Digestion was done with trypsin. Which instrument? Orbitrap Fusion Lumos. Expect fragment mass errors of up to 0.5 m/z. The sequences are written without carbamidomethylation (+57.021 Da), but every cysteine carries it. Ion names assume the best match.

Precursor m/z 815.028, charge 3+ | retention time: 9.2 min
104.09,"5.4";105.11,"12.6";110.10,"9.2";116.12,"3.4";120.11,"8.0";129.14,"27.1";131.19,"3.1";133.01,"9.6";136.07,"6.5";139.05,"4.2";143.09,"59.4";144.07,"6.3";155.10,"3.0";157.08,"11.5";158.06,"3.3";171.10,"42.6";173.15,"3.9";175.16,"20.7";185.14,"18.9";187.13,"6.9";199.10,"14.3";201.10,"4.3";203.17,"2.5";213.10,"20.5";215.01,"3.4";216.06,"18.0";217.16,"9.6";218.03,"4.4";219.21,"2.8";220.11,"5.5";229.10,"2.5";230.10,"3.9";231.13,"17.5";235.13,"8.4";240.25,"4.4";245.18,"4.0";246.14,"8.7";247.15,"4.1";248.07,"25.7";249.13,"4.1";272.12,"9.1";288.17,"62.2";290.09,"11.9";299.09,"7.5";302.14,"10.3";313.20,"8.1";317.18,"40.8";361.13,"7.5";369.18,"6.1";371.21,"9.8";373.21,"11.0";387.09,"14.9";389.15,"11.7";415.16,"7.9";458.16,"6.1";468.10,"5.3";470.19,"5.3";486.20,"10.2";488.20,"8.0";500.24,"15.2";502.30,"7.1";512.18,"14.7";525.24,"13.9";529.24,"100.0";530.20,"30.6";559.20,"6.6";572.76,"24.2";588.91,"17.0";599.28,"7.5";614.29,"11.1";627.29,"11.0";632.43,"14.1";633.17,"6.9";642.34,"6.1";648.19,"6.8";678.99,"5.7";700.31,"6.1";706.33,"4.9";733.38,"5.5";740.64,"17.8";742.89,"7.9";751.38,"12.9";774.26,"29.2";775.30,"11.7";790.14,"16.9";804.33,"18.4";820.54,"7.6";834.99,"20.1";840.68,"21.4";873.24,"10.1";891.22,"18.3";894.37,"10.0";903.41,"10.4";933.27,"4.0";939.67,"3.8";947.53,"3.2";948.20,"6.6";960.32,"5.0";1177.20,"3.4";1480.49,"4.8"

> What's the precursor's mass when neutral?
Neutral mass: 2442.062 Da; formula: (m/z − 1.00728) × 3.

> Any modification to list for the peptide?
Nope.

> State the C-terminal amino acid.
That is arginine (R).

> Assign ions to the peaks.
175.16 -> y1+ +R, 246.14 -> y2+ +A, 317.18 -> y3+ +A, 529.24 -> y5+ +PD, 804.33 -> y7+ +CD, 632.43 -> y11++, 740.64 -> y13++ +SE, 790.14 -> y14++ +V, 840.68 -> y15++ +T, 171.10 -> b2+ +GI, 820.54 -> b15++, 157.08 -> y1-H2O+, 229.10 -> y2-NH3+, 415.16 -> y4-NH3+, 512.18 -> y5-NH3+, 627.29 -> y6-NH3+, 143.09 -> a2+, 230.10 -> a3+, 104.09 -> imm(M), 120.11 -> imm(F), 530.20 -> y5+ isotope

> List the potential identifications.
GISCMNTTVSESPFKCDPDAAR
Reliability: 98%
Could also be: n/a

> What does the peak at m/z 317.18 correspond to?
Ion y3+ is the peak at m/z 317.18: the last 3 residues (AAR), charge 1+.

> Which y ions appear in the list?
y1, y2, y3, y5, y7, y11, y13, y14 and y15.

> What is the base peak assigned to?
The peak at m/z 529.24 is the ion y5+, which here means the last 5 residues (PDAAR), charge 1+.